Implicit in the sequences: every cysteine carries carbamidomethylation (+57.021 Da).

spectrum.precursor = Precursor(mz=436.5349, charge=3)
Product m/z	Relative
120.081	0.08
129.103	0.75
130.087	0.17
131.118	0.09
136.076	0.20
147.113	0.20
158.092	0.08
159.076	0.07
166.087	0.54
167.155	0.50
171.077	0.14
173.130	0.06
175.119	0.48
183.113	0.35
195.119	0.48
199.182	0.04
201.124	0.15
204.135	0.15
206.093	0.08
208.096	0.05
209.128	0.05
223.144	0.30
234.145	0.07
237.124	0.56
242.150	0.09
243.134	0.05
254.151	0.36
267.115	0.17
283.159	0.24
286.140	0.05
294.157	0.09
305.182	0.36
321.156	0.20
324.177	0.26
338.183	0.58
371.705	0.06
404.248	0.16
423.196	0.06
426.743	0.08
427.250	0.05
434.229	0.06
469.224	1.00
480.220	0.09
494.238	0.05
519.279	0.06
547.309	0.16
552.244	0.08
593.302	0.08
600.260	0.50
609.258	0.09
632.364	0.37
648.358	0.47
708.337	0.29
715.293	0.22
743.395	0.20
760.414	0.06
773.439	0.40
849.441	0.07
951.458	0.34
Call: VGHEGLDMMYR (0.99)
Chemical formula: C55H86N16O17S2; Theoretical neutral mass: 1306.5798 Da; Precursor mass error: +2.3 ppm; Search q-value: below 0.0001; Source protein: Glutamate--cysteine ligase (BruAb2_0469, Q578P3); Residues: 167-177; Observed mass: 1306.583 Da; Residues whose order the peaks leave open: V1-H3
Fragment assignments: 175.119 [y1] | 338.183 [y2] | 469.224 [y3] | 600.260 [y4] | 715.293 [y5] | 294.157 [b3] | 423.196 [b4] | 480.220 [b5] | 593.302 [b6] | 708.337 [b7] | 158.092 [y1-NH3] | 321.156 [y2-NH3] | 129.103 [a2] | 286.140 [int GLD] | 136.076 [imm. Y]

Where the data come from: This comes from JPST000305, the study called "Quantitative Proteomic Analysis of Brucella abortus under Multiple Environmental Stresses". In terms of species, the sample is from Brucella abortus. Sample conditions: strain: 104-M; material: cells. Digestion of the proteins employed trypsin. The instrument was Q Exactive.